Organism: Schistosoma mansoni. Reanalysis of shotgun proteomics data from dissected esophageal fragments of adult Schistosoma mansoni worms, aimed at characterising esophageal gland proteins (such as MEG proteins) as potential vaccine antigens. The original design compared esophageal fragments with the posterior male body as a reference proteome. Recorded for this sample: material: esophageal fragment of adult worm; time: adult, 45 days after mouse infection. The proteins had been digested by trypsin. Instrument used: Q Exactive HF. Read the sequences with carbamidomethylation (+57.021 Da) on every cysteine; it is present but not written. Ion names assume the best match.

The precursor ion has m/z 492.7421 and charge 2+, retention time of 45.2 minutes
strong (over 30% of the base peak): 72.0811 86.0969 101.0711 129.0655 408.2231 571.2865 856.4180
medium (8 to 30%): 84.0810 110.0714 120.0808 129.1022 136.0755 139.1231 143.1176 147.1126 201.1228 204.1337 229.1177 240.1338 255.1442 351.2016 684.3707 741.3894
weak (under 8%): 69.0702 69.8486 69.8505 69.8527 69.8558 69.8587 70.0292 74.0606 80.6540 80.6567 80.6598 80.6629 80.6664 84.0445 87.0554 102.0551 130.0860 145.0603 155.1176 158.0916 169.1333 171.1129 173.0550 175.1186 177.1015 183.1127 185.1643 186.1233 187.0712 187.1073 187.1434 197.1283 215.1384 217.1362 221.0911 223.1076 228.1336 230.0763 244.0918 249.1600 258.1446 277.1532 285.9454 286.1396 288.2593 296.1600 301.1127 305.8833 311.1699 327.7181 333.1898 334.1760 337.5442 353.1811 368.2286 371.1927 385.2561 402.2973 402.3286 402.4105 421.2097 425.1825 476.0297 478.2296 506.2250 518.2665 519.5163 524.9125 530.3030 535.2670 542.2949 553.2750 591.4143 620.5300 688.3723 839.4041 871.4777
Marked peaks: 147.1126 [y_1] | 204.1337 [y_2] | 351.2016 [y_3] | 408.2231 [y_4] | 571.2865 [y_5] | 684.3707 [y_6] | 741.3894 [y_7] | 856.4180 [y_8] | 129.0655 [b_2] | 244.0918 [b_3] | 301.1127 [b_4] | 129.1022 [y_1-H2O] | 130.0860 [y_1-NH3] | 186.1233 [y_2-H2O] | 187.1073 [y_2-NH3] | 333.1898 [y_3-H2O] | 334.1760 [y_3-NH3] | 101.0711 [a_2] | 143.1176 [internal GI-CO] | 145.0603 [internal N[+0.9840]G-CO] | 171.1129 [internal GI] | 173.0550 [internal N[+0.9840]G] | 187.0712 [internal AN[+0.9840]] | 221.0911 [internal YG] | 249.1600 [internal IY-CO] | 277.1532 [internal IY] | 286.1396 [internal N[+0.9840]GI] | 425.1825 [internal YGFG] | 84.0810 [immonium K-NH3] | 86.0969 [immonium L/I] | 120.0808 [immonium F] | 136.0755 [immonium Y]
Assignment: GAN[+0.9840]GIYGFGK, 0.99
PTMs: deamidation on N3 | Elemental formula: C45H65N11O14 | Calculated monoisotopic mass: 983.4712 Da | Precursor error: -1.6 ppm | Bond coverage: 8 of 9 | Source protein: Calcyphosine/tpp, putative (C4Q2F2) | Residues: 37-46 | Neutral mass: 983.470 Da | Order not shown by the fragments: G1-A2